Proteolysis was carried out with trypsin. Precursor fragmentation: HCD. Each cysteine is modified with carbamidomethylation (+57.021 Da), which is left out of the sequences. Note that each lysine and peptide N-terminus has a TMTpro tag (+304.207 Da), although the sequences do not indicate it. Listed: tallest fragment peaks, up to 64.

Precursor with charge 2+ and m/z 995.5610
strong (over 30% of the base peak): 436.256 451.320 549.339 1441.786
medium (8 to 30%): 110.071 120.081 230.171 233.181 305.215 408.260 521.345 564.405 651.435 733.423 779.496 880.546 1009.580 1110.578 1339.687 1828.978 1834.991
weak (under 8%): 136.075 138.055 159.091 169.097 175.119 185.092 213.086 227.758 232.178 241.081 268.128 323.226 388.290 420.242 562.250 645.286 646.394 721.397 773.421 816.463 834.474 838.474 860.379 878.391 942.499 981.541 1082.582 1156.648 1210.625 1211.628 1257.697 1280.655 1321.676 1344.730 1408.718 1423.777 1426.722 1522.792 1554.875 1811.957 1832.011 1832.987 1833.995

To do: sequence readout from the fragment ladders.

Precursor m/z = 995.5610, charge = 2+, neutral mass = 1989.107 Da.

y-ion ladder, read starting at the C-terminus, from H2O plus a proton (19.018):
y1 451.320: +432.302 = K(+304.21)
y2 564.405: +113.085 = L/I
y3 651.435: +87.030 = S
y4 779.496: +128.061 = Q
y5 880.546: +101.050 = T
y6 1009.580: +129.034 = E
y7 1156.648: +147.068 = F
y8 1257.697: +101.049 = T
y9 1344.730: +87.033 = S
y10 1441.786: +97.056 = P
y11 1554.875: +113.089 = L/I
Mass difference, last y ion to MH+: 435.24 = M with the terminal +304.21

Here is the b series, read from the N-terminus and starting from a proton (1.007):
b1 436.256: +435.249 = M with the terminal +304.21
b2 549.339: +113.083 = L/I
b3 646.394: +97.055 = P
b4 733.423: +87.029 = S
b5 834.474: +101.051 = T
b6 981.541: +147.067 = F
b7 1110.578: +129.037 = E
b8 1211.628: +101.050 = T
b9 1339.687: +128.059 = Q
b10 1426.722: +87.035 = S
Last b -> MH+ - H2O (whole peptide): 545.38 = a gap that fits K(+304.21) + L/I (order open)

So the match is MLPSTFETQSLK, and its mass works out to 1989.110 Da. The ladders do not distinguish L from I.

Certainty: 99%
Explained peaks:
y1	451.320
y2	564.405
y3	651.435
y4	779.496
y5	880.546
y6	1009.580
y7	1156.648
y8	1257.697
y9	1344.730
y10	1441.786
y10++	721.397
y11	1554.875
b1	436.256
b2	549.339
b3	646.394
b4	733.423
b5	834.474
b6	981.541
b7	1110.578
b8	1211.628
b9	1339.687
b10	1426.722
y10-H2O	1423.777
b5-H2O	816.463
b9-H2O	1321.676
b10-H2O	1408.718
b11-NH3	1522.792
a1	408.260
a2	521.345
a7	1082.582
int(PS)	185.092
int(PSTFE)	562.250
immonium F	120.081
whole tag	305.215